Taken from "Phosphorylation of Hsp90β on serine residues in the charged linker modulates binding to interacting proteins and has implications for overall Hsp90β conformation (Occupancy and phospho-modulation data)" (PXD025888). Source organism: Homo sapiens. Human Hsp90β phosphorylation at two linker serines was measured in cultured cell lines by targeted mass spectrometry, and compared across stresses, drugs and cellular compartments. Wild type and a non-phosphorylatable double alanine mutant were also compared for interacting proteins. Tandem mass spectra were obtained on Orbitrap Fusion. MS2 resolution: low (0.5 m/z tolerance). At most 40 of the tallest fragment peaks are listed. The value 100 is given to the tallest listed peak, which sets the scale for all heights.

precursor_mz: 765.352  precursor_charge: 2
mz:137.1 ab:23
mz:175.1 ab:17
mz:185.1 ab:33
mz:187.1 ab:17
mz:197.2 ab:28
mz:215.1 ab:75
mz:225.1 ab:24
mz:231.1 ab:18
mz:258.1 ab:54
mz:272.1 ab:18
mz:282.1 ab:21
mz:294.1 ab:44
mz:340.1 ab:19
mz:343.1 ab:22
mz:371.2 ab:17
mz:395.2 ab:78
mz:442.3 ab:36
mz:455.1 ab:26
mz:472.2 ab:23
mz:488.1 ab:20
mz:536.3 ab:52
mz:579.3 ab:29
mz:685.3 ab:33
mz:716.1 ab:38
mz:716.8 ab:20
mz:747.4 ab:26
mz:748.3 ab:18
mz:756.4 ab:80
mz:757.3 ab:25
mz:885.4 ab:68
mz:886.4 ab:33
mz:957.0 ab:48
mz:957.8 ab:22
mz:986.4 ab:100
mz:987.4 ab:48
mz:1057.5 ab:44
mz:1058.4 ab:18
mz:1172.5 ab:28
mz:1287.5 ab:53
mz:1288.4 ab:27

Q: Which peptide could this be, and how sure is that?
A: ELDDATEANEGLSR(+10) (prob. 99%)

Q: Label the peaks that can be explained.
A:
y1: 185.1
a2: 215.1
b2-H2O: 225.1
y2: 272.1
b3-H2O: 340.1
y4: 442.3
b4-H2O: 455.1
y6: 685.3
y8: 885.4
y8+i: 886.4
y9: 986.4
y9+i: 987.4
y10: 1057.5
y10+i: 1058.4
y11: 1172.5
y12: 1287.5
y12+i: 1288.4

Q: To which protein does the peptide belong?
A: Myosin-10 (MYH10, P35580), residues 1906 to 1919.

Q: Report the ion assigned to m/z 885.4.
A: m/z 885.4 is identified as y8, representing the last 8 residues (EANEGLSR), charge 1+.